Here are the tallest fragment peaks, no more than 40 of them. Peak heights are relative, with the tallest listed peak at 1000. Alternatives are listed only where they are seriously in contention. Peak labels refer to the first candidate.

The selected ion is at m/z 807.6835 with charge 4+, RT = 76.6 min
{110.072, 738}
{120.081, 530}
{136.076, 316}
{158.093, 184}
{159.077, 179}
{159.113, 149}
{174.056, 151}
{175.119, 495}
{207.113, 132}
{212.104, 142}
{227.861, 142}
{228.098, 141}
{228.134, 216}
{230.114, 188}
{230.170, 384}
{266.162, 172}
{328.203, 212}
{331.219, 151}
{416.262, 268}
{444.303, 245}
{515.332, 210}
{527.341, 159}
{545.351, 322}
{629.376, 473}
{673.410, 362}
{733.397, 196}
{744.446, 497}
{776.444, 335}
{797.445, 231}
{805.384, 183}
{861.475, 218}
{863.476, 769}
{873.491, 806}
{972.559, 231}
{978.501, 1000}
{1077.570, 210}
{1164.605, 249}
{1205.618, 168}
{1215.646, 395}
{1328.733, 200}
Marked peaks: 978.50 = y8, 863.48 = y7, 110.07 = imm. H, 120.08 = imm. F, 175.12 = y1, 629.38 = y5, 230.17 = intact tag, 776.44 = y6, 416.26 = y3, 1164.61 = y10, 797.45 = b12^2, 861.48 = b13^2, 228.13 = int. VQ, 515.33 = y4, 1077.57 = y9, 230.11 = int. TQ, 158.09 = y1-17, 159.08 = int. AS, 212.10 = int. TQ-18
Best hit: TLTQAEVNEIHK[TMT6plex]QIASASVDSFNVQIR
Confidence: fairly confident
Formula: C137[13C]4H232N39[15N]O46 | Calculated mass: 3226.7149 Da | Explained intensity: 57% | Bonds covered: 11 of 26 | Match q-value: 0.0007 | Protein: Probable phenylalanine--tRNA ligase, mitochondrial (PheRS-m, O16129) | Observed mass: 3226.705 Da

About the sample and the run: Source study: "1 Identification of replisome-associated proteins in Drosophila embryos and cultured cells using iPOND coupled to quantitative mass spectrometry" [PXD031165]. Organism of origin: Drosophila melanogaster. Sample details: extract: iPOND streptavidin pull-down of EdU-labelled nascent chromatin; multiplexed conditions: EdU pulse and thymidine chase replicates. The proteins were cleaved with trypsin. Fragmentation was done with HCD.